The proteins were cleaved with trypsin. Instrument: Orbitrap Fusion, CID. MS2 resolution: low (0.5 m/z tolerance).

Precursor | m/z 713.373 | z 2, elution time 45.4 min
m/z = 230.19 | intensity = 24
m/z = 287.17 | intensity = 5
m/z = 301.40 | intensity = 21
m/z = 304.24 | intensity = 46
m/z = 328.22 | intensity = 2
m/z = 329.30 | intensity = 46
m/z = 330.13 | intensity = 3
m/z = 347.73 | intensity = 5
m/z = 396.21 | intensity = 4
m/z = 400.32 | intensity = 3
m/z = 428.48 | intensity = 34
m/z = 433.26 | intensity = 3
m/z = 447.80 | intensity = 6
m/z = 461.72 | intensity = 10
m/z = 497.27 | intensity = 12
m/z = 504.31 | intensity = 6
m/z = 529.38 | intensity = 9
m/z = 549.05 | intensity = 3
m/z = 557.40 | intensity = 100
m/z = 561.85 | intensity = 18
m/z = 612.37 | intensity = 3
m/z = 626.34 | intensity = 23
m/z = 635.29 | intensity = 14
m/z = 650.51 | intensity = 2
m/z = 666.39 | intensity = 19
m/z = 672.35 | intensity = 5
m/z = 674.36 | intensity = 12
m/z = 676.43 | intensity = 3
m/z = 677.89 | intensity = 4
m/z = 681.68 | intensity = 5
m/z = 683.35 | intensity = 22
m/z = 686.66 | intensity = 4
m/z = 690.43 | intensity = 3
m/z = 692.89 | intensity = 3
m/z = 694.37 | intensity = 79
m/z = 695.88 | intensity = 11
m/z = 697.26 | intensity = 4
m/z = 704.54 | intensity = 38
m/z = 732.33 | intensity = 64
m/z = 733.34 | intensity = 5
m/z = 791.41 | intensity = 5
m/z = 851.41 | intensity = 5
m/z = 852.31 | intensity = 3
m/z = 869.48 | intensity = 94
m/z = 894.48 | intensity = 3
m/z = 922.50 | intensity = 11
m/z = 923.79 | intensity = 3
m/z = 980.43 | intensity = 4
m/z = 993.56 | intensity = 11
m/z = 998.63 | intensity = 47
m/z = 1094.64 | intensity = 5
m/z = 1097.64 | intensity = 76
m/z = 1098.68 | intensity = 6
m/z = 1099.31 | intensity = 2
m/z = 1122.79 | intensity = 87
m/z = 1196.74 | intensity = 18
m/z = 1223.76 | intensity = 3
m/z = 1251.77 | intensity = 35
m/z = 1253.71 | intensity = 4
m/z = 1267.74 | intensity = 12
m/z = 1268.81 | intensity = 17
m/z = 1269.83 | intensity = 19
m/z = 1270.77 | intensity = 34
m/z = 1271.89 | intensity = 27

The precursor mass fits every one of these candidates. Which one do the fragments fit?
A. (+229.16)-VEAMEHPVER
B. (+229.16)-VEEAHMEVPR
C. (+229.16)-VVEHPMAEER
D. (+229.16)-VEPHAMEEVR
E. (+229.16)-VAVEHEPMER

Choose C, (+229.16)-VVEHPMAEER. For the b and y ions, the match counts are 9 for A, 5 for B, 23 for C, 8 for D and 11 for E.

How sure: very strong, 99%
Peak annotations: {"b3": 557.40, "y7": 869.48, "b8": 1122.79, "b4": 694.37, "y9": 1097.64, "y6": 732.33, "y8": 998.63, "b1": 329.30, "y2": 304.24, "p-H2O++": 704.54, "b9": 1251.77, "b2": 428.48, "b9++": 626.34, "a1": 301.40, "a4": 666.39, "b8++": 561.85, "y5": 635.29, "b7++": 497.27, "b6": 922.50, "b7": 993.56, "a3": 529.38, "y9 M+1": 1098.68, "y4": 504.31, "y7-H2O": 851.41, "a8": 1094.64, "b5": 791.41, "y6 M+1": 733.34, "y2-NH3": 287.17, "y8-H2O": 980.43, "a2": 400.32, "y3": 433.26, "a9": 1223.76, "y7-H2O M+1": 852.31, "b4-H2O": 676.43}